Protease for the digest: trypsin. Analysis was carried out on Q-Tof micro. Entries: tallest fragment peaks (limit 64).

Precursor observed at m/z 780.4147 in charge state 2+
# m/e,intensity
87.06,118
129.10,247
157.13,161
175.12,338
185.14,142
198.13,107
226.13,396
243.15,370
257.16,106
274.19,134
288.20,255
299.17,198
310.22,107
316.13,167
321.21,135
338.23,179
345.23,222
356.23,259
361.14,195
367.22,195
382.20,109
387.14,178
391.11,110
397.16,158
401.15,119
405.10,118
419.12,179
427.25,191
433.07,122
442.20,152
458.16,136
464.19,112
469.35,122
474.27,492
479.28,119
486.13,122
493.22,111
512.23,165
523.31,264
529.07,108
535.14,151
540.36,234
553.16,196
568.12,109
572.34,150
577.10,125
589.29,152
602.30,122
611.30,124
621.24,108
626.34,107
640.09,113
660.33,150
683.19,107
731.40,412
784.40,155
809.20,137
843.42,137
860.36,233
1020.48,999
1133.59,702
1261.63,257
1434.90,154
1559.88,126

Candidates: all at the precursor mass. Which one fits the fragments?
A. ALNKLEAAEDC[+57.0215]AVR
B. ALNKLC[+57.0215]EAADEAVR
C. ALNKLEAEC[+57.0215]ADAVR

B, namely ALNKLC[+57.0215]EAADEAVR.

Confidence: 99%
Interpreted peaks: [(1020.48, "y_9"), (474.27, "y_4"), (175.12, "y_1"), (523.31, "b_5-NH3"), (356.23, "internal-LNK"), (1261.63, "y_11"), (540.36, "b_5"), (345.23, "y_3"), (299.17, "b_3"), (157.13, "a_2"), (589.29, "y_5"), (660.33, "y_6"), (274.19, "y_2"), (87.06, "immonium N"), (257.16, "y_2-NH3")]